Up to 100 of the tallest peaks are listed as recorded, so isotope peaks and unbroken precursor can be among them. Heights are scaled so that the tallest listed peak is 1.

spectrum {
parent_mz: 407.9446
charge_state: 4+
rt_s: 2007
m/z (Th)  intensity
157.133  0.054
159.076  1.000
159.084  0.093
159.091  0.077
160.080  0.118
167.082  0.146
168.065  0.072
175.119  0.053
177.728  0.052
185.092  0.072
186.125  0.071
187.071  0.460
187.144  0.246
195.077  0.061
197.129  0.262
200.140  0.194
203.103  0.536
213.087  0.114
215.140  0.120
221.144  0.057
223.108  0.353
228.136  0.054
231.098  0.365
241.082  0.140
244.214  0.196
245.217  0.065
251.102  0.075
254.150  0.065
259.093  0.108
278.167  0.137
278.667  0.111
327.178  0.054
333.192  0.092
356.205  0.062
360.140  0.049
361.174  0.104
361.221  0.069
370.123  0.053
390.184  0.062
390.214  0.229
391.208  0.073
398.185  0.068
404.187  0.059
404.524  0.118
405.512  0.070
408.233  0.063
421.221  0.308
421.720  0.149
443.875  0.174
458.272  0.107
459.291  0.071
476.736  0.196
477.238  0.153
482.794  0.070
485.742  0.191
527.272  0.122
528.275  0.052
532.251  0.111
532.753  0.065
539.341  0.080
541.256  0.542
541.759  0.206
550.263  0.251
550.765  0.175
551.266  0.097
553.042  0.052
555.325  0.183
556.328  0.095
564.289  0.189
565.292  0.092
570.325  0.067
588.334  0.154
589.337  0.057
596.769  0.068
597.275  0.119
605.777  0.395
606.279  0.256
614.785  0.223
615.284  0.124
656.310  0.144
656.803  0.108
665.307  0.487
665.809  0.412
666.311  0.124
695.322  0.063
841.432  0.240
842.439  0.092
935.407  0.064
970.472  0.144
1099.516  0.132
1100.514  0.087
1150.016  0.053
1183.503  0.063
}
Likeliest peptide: GEITEEEGKEHGWK
Probability correct: 0.99
Modified residues: none
Formula: C70H105N19O26
Calculated mass: 1627.7478 Da
Matched intensity: 67%
Bond coverage: 10 of 13
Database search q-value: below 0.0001
From protein: Nitrogen fixation protein NifU (EHI_049620, A0A8U0WQ51)
Protein's organism: Entamoeba histolytica
Observed mass: 1627.749 Da
Residues the ladder does not order: G1-E2, G8-K9, W13-K14
Peak labels: 159.076 a2, 159.091 imm W, 160.080 a2 iso1, 186.125 int GK, 187.071 b2, 187.144 int IT-CO, 197.129 int IT-H2O, 203.103 int TE-CO, 213.087 int TE-H2O, 215.140 int IT, 231.098 int TE, 241.082 int EE-H2O, 259.093 int EE, 333.192 y2, 360.140 int TEE, 390.214 y3, 421.221 y7^2, 421.720 y7^2 iso1, 443.875 y11^3, 476.736 y8-H2O^2, 477.238 y8-H2O^2 iso1, 485.742 y8^2, 527.272 y4, 528.275 y4 iso1, 541.256 y9-H2O^2, 541.759 y9-H2O^2 iso1, 550.263 y9^2, 550.765 y9^2 iso1, 551.266 y9^2 iso2, 605.777 y10-H2O^2, 606.279 y10-H2O^2 iso1, 614.785 y10^2, 615.284 y10^2 iso1, 656.310 y5, 665.307 y11^2, 665.809 y11^2 iso1, 666.311 y11^2 iso2, 841.432 y7, 842.439 y7 iso1, 970.472 y8, 1099.516 y9, 1100.514 y9 iso1

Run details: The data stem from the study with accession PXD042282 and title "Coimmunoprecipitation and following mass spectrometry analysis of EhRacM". Sample source (organism): Entamoeba histolytica HM-1:IMSS. The study asks which proteins bind the Rho small GTPase EhRacM, a negative regulator of macropinocytosis in Entamoeba histolytica. HA-tagged EhRacM and an empty HA vector (mock) were expressed in trophozoites, crosslinked, and immunoprecipitated with anti-HA. Three independent co-IP pairs were analysed by shotgun proteomics. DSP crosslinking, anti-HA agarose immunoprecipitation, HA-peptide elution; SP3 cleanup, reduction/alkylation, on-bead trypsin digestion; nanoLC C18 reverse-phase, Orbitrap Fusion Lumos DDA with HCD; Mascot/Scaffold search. The enzyme used for digestion was trypsin. Instrument | Orbitrap Fusion Lumos.